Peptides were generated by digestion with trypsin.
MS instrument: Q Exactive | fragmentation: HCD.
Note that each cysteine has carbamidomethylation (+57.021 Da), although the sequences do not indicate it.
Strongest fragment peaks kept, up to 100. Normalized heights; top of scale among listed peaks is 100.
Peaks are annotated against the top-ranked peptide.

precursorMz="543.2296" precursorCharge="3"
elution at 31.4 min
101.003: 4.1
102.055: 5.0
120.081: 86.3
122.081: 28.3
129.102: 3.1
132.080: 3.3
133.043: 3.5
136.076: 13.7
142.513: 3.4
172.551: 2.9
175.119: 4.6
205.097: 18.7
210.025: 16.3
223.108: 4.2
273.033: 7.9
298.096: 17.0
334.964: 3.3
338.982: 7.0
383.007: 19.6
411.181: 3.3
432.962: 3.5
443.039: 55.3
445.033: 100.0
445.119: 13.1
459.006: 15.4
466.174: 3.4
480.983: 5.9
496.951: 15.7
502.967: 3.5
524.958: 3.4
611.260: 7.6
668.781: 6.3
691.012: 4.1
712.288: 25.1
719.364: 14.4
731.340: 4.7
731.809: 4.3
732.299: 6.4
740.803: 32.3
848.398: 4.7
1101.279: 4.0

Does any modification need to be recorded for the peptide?
None.

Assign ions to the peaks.
102.055: Imm-E
120.081: Imm-F
175.119: y1
205.097: b2
611.260: y10++
668.781: y11++
712.288: y12++
719.364: y6
731.809: y13-H2O++
732.299: y13-NH3++
740.803: y13++
848.398: y7

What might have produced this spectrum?
FGSDDEEESEEAKR
Estimated probability: 99%

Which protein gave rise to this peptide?
Elongation factor 1-beta (EEF1B2, P24534), residues 104 to 117.

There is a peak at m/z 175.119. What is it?
The signal at m/z 175.119 corresponds to y1, namely the last residue (R), charge 1+.